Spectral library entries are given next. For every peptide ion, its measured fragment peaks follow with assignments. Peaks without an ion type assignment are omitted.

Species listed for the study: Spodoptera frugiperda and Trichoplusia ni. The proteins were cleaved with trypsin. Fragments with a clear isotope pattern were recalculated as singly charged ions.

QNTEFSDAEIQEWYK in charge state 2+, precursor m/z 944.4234
120.081 | 31% = Imm-F
129.102 | 19% = y1-H2O
130.087 | 11% = y1-NH3
136.076 | 48% = Imm-Y
147.113 | 24% = y1
159.092 | 23% = Imm-W
225.099 | 19% = b2-H2O
226.083 | 25% = b2-NH3
243.109 | 25% = b2
310.175 | 28% = y2
326.144 | 9% = b3-H2O
327.133 | 100% = b3-NH3
344.160 | 9% = b3
371.194 | 9% = int EIQ
403.147 | 8% = int SDAE
444.188 | 8% = int QEW
455.189 | 12% = b4-H2O
456.172 | 14% = b4-NH3
496.256 | 28% = y3
607.295 | 6% = y4-H2O
625.301 | 19% = y4
736.333 | 12% = y5-NH3
753.358 | 19% = y5
804.317 | 6% = b7-H2O
866.441 | 17% = y6
995.489 | 10% = y7
1004.398 | 11% = b9-H2O
1066.522 | 15% = y8
1181.550 | 13% = y9
1268.580 | 27% = y10
1415.652 | 15% = y11
Confidence: almost certain, 99%

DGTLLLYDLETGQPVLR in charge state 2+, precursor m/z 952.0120
136.076 | 9% = Imm-Y
158.092 | 2% = y1-NH3
169.134 | 4% = int PV-CO
175.119 | 26% = y1
187.144 | 2% = int TL-CO
197.128 | 7% = int PV
199.180 | 9% = int LL-CO
201.123 | 3% = int DL-CO
215.139 | 5% = int TL
227.175 | 15% = int LL
229.119 | 3% = int DL
243.134 | 3% = int LE
246.108 | 6% = a3
254.150 | 12% = int GTL-H2O
256.093 | 36% = b3-H2O
272.158 | 6% = int GTL
274.103 | 44% = b3
288.203 | 8% = y2
310.212 | 6% = int PVL
369.177 | 47% = b4-H2O
385.247 | 4% = int GTLL
392.184 | 6% = int LYD
467.298 | 12% = y4-NH3
472.278 | 11% = a5
482.261 | 22% = b5-H2O
484.324 | 46% = y4
500.272 | 23% = b5
505.264 | 2% = int LLYD
585.360 | 3% = a6
595.345 | 11% = b6-H2O
612.385 | 4% = y5
613.358 | 6% = b6
669.405 | 25% = y6
758.407 | 2% = b7-H2O
770.451 | 38% = y7
881.479 | 4% = y8-H2O
899.494 | 29% = y8
1012.578 | 49% = y9
1110.584 | 4% = y10-NH3
1127.605 | 58% = y10
1290.668 | 100% = y11
1403.752 | 64% = y12
1516.832 | 17% = y13
Confidence: almost certain, 99%

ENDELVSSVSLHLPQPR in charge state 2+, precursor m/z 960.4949
110.072 | 7% = Imm-H
175.119 | 6% = y1
215.139 | 3% = int EL-CO
226.082 | 11% = b2-H2O
226.117 | 4% = int PQ
230.077 | 7% = int ND
243.134 | 5% = int EL
244.093 | 6% = b2
245.077 | 18% = int DE
255.146 | 9% = y2-NH3
272.172 | 16% = y2
338.181 | 2% = int SLH
341.109 | 27% = b3-H2O
342.096 | 2% = b3-NH3
358.163 | 17% = int DEL
359.120 | 18% = b3
470.152 | 14% = b4-H2O
472.208 | 7% = int NDEL
480.257 | 5% = y4-NH3
488.163 | 17% = b4
497.284 | 72% = y4
573.252 | 6% = a5
583.237 | 8% = b5-H2O
601.246 | 11% = b5
610.366 | 25% = y5
682.299 | 3% = b6-H2O
683.290 | 3% = b6-NH3
700.314 | 4% = b6
747.426 | 29% = y6
860.512 | 11% = y7
947.543 | 39% = y8
1046.612 | 18% = y9
1133.645 | 29% = y10
1220.677 | 100% = y11
1292.610 | 2% = b12-H2O
1302.721 | 2% = y12-NH3
1310.626 | 4% = b12
1319.746 | 53% = y12
1432.829 | 16% = y13
Confidence: almost certain, 99%

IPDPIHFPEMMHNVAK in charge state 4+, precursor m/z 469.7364
110.072 | 66% = Imm-H
120.081 | 100% = Imm-F
129.102 | 40% = y1-H2O
130.086 | 25% = y1-NH3
147.113 | 35% = y1
183.149 | 22% = a2
201.123 | 8% = y2-NH3
211.144 | 13% = b2
218.150 | 8% = y2
310.140 | 6% = int PDP
348.203 | 15% = int PIH
358.142 | 3% = int PEM
395.229 | 4% = a4
414.238 | 18% = y4-NH3
423.225 | 8% = b4
431.261 | 6% = y4
495.272 | 5% = int PIHF
560.283 | 26% = int PDPIH
568.323 | 8% = y5
699.363 | 8% = y6
707.346 | 6% = int PDPIHF
740.284 | 10% = int PEMMHN
830.398 | 7% = y7
959.445 | 5% = y8
1056.495 | 44% = y9
1203.569 | 9% = y10
1340.622 | 13% = y11
1550.754 | 6% = y13
Confidence: almost certain, 99%

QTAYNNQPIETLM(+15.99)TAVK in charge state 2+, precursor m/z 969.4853
129.102 | 15% = y1-H2O
130.086 | 11% = y1-NH3
136.076 | 100% = Imm-Y
147.113 | 24% = y1
173.092 | 5% = int TA
183.149 | 8% = int PI-CO
202.118 | 8% = a2
211.144 | 5% = int PI
212.103 | 27% = b2-H2O
213.087 | 10% = b2-NH3
229.094 | 9% = int NN
230.114 | 46% = b2
243.109 | 8% = int NQ
246.181 | 13% = y2
249.090 | 5% = int M(+15.99)T
278.113 | 21% = int YN
283.141 | 38% = b3-H2O
301.151 | 27% = b3
317.219 | 12% = y3
340.187 | 11% = int PIE
357.151 | 11% = int NNQ
392.155 | 7% = int YNN
418.268 | 17% = y4
419.195 | 16% = int M(+15.99)TAV
441.233 | 8% = int PIET
447.188 | 9% = b4-NH3
464.211 | 5% = b4
501.305 | 14% = y5-CH4SO
554.322 | 6% = int PIETL
560.243 | 8% = b5-H2O
561.234 | 7% = b5-NH3
565.303 | 18% = y5
614.385 | 6% = y6-CH4SO
674.287 | 6% = b6-H2O
675.273 | 17% = b6-NH3
678.387 | 9% = y6
692.302 | 5% = b6
715.435 | 13% = y7-CH4SO
779.435 | 18% = y7
802.340 | 8% = b7-H2O
803.331 | 15% = b7-NH3
844.478 | 14% = y8-CH4SO
908.485 | 19% = y8
1054.615 | 81% = y10-CH4SO
1100.608 | 6% = y10-H2O
1118.613 | 70% = y10
1229.653 | 8% = y11-NH3
1296.715 | 5% = y12-CH4SO
1410.757 | 9% = y13-CH4SO
1474.766 | 5% = y13
Confidence: almost certain, 99%

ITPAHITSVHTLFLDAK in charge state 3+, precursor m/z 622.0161
110.072 | 100% = Imm-H
120.081 | 15% = Imm-F
129.103 | 39% = y1-H2O
130.087 | 17% = y1-NH3
141.102 | 10% = int PA-CO
147.113 | 31% = y1
169.097 | 8% = int PA
181.110 | 5% = int AH-CO
187.144 | 48% = a2
197.129 | 17% = b2-H2O
200.140 | 9% = y2-H2O
201.124 | 10% = y2-NH3
209.104 | 19% = int AH
215.139 | 25% = b2
218.150 | 65% = y2
223.156 | 16% = int HI-CO
233.165 | 5% = int LF-CO
251.151 | 17% = int HI
261.160 | 6% = int LF
294.181 | 4% = b3-H2O
306.156 | 31% = int PAH
322.188 | 5% = int AHI
333.178 | 13% = y3
362.206 | 5% = int TLF
376.186 | 6% = int FLD
419.241 | 8% = int PAHI
446.262 | 7% = y4
593.331 | 14% = y5
706.409 | 13% = y6
807.460 | 18% = y7
926.503 | 4% = y8-H2O
944.518 | 10% = y8
1039.570 | 15% = b10-H2O
1057.581 | 8% = b10
1130.621 | 5% = y10
1158.625 | 5% = b11
1231.671 | 21% = y11
1344.749 | 11% = y12
1463.804 | 8% = y13-H2O
1481.811 | 12% = y13
1552.851 | 5% = y14
1631.889 | 4% = y15-H2O
1649.900 | 10% = y15
Confidence: almost certain, 99%